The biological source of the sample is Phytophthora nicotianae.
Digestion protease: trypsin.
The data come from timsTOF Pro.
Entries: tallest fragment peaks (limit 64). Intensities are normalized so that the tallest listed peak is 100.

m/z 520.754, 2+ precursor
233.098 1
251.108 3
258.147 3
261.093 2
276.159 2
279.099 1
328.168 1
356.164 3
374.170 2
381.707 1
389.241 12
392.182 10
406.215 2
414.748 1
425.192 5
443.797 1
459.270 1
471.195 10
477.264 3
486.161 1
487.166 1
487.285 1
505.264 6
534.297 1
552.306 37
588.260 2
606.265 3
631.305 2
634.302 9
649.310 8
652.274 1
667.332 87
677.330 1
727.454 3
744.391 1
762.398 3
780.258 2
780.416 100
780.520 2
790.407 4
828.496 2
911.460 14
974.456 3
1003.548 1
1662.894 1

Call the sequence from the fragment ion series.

Since the precursor at m/z 520.754 has charge 2+, its neutral mass is 1039.493 Da.

y ladder from the C-terminus, baseline water + proton = 19.018:
y2 276.159: +257.141 = a gap that fits E + K, or R + T (order open)
y3 389.241: +113.082 = L/I
y4 552.306: +163.065 = Y
y5 667.332: +115.026 = D
y6 780.416: +113.084 = L/I
y7 911.460: +131.044 = M
Final y -> MH+: 129.04 = E

b series read N-terminus first; origin at a proton (1.007):
b2 261.093: +260.086 = a gap that fits E + M (order open)
b3 374.170: +113.077 = L/I
b5 652.274: +278.104 = a gap that fits D + Y, or F + M (order open)
Going from the last b ion to the whole peptide (MH+ minus water): 370.22 = a gap, not read here

Sequence with mass gaps: EMLDYL<gap 257.141>. Read L as L or I.

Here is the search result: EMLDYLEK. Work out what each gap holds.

- EK: calculated 257.138, observed 257.141
Its calculated mass is 1039.490 Da, and the precursor gives 1039.493.

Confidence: secure
Matched peaks: y2 at 276.159, y3 at 389.241, y4 at 552.306, y5 at 667.332, y6 at 780.416, y7 at 911.460, b2 at 261.093, b3 at 374.170, b5 at 652.274, y2-H2O at 258.147, y4-H2O at 534.297, y5-H2O at 649.310, y6-H2O at 762.398, y6-H2O++ at 381.707, b3-H2O at 356.164, b4-H2O at 471.195, a2 at 233.098, int DY at 279.099, int LDY at 392.182